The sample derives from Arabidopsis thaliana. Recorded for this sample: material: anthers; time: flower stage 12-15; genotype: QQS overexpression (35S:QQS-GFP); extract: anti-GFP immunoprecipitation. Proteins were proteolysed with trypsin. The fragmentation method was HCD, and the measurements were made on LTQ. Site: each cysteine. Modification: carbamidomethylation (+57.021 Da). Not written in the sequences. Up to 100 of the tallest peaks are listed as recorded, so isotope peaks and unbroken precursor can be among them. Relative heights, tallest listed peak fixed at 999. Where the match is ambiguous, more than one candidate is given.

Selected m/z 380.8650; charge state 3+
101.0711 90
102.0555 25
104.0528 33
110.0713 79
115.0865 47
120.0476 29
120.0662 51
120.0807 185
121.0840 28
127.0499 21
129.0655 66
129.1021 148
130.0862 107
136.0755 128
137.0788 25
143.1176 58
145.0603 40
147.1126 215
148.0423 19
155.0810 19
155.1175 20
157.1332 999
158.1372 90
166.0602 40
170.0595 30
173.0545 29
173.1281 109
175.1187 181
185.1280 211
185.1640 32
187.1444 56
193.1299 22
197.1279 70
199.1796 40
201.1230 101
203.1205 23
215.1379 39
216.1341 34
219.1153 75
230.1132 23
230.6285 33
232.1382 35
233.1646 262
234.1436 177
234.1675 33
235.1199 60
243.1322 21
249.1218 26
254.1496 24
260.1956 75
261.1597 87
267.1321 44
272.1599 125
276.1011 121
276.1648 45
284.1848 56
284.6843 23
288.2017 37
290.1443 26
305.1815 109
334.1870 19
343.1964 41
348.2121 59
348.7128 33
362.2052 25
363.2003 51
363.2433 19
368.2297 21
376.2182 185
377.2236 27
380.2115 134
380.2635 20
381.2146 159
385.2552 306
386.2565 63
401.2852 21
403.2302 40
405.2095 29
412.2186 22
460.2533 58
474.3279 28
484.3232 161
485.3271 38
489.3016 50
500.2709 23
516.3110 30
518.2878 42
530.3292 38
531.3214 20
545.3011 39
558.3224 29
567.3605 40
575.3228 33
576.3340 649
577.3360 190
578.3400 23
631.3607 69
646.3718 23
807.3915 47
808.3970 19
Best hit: VPHPSYPSTR (90%)
Modified residues: none; Molecular formula: C51H77N15O15; Calculated monoisotopic mass: 1139.5724 Da; Precursor mass error: +0.7 ppm; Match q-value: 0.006; Observed mass: 1139.573 Da; Order not fixed by the main ion series: V1-P2, P4-Y6
Fragment annotation: 110.07 imm H; 136.08 imm Y; 137.08 imm Y iso1; 175.12 y1; 197.13 b2; 230.63 y4 2+; 276.16 y2; 334.19 b3; 363.20 y3; 460.25 y4; 807.39 y7; 808.40 y7 iso1